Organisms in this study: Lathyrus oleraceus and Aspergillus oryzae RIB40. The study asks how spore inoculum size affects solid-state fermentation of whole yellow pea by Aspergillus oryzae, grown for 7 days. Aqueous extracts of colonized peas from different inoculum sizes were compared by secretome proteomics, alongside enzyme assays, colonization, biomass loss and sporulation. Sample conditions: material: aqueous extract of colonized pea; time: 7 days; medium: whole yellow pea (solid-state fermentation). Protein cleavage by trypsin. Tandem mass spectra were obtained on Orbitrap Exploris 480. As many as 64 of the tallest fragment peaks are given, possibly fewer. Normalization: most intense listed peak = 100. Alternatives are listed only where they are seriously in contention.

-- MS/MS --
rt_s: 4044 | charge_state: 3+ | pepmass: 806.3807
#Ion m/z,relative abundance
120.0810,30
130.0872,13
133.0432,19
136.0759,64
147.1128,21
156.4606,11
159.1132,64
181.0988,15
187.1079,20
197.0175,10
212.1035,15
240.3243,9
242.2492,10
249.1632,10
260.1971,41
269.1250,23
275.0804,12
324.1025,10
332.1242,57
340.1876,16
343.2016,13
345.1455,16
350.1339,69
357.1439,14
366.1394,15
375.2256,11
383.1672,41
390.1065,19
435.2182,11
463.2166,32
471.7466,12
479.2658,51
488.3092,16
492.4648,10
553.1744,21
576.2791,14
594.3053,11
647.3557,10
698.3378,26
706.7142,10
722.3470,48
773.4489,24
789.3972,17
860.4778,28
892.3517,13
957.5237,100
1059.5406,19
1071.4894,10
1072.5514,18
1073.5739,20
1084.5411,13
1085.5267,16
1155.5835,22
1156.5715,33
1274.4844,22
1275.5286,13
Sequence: SVPGNNPLEYC[Carbamidomethyl]NDPSGDILDIK [probable]
Modified residues: carbamidomethylation on C11
Explained intensity: 47%
Backbone bonds with an ion: 9 of 21
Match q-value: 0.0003
Precursor neutral mass: 2416.120 Da
Stretches of unproven order: S1-V2, P3-N12, G16-I18
Peaks accounted for: y1 at 147.1128 | y2 at 260.1971 | y3 at 375.2256 | y4 at 488.3092 | y7 at 773.4489 | y8 at 860.4778 | y9 at 957.5237 | y9^2+ at 479.2658 | y10 at 1072.5514 | b2 at 187.1079 | y1-NH3 at 130.0872 | a2 at 159.1132 | int PGN at 269.1250 | int PLE at 340.1876 | int PGNN at 383.1672 | int C[Carbamidomethyl]ND at 390.1065 | int YC[Carbamidomethyl]ND at 553.1744 | immonium C(cam) at 133.0432 | immonium Y at 136.0759